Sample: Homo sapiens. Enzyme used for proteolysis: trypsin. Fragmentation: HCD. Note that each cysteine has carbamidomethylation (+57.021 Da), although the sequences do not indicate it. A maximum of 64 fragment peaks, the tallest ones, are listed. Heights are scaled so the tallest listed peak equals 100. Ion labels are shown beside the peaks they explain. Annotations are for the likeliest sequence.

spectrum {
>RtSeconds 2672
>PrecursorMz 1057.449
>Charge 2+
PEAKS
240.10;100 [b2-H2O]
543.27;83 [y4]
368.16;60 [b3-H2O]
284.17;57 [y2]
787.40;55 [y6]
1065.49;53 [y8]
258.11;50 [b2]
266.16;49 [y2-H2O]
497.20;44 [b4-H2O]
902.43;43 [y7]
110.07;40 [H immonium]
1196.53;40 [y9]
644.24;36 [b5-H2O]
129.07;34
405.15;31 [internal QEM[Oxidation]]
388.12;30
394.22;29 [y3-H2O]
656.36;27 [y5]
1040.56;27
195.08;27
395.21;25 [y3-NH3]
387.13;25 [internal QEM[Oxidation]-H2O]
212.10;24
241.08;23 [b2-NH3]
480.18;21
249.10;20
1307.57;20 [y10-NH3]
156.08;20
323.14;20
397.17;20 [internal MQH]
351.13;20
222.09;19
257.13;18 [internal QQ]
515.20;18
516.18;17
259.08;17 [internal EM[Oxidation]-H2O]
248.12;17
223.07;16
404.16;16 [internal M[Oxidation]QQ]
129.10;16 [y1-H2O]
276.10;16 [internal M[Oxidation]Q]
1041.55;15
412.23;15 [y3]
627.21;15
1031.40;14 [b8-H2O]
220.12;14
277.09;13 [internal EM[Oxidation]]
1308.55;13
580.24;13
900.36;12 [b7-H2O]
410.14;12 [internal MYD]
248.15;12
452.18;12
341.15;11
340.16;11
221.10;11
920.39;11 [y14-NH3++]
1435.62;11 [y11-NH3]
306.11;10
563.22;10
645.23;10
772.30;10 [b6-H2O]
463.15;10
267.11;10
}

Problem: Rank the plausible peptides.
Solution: EQQEM[Oxidation]QQMYDMIMQHK, 99%

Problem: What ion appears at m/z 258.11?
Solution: The peak at m/z 258.11 is assigned to b2, which represents the first 2 residues (EQ), charge 1+.

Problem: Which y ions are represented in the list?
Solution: y2, y3, y4, y5, y6, y7, y8 and y9.

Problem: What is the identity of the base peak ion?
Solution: It is b2-H2O at m/z 240.10: the first 2 residues (EQ), charge 1+ after loss of water.

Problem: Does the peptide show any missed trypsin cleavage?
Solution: None were missed.